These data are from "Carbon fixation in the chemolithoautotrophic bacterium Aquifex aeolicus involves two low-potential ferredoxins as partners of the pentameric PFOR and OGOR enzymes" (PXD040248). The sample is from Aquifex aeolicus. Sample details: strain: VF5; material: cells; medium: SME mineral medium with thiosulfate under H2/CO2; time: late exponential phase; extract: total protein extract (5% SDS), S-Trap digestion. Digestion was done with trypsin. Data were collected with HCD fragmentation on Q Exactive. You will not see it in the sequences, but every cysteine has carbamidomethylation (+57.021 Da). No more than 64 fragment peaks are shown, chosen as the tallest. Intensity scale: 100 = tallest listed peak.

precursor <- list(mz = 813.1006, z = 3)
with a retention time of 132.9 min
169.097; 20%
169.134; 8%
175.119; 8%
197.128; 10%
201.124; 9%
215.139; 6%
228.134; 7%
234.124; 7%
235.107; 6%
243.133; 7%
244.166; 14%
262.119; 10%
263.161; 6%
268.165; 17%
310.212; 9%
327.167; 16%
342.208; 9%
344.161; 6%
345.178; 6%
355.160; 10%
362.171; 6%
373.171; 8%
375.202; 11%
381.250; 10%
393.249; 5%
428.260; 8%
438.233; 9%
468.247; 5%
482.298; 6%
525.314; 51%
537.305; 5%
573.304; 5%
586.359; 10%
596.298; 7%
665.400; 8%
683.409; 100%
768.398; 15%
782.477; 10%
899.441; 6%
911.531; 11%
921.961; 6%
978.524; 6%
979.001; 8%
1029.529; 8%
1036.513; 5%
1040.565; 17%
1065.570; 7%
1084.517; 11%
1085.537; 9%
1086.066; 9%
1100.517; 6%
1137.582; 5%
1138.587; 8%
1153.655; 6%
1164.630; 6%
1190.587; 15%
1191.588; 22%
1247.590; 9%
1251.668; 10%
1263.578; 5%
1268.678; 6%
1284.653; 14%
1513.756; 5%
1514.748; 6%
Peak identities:
y5 586.359
y6 +P 683.409
y6++ 342.208
y7 +V 782.477
y9 +EE 1040.565
y10 +I 1153.655
y11 +D 1268.678
y14 +GGM 1513.756
y17++ +SLE 921.961
b2 +AP 169.097
b3 +V 268.165
b4 +L 381.250
b5 +T 482.298
b13 1284.653
y6-H2O 665.400
b22-NH3++ 1137.582
PVL internal 310.212
PPDK internal 438.233
PPDKV internal 537.305
y14 isotope 1514.748
Best candidate: APVLTLSLEGGMDIEEVPPDKVK
How sure: 0.99
Mods: none
Elemental formula: C108H181N25O36S
Theoretical neutral mass: 2436.2822 Da
Precursor neutral mass: 2436.280 Da
Likely co-fragmented peptide: ESGVLPYTVM[+15.9949]VYGQMNEPPGVR (3+), giving y1 175.119, b4 373.171, y4 428.260, y5 525.314, y7 768.398, y8 899.441, y10 1084.517, y11 1247.590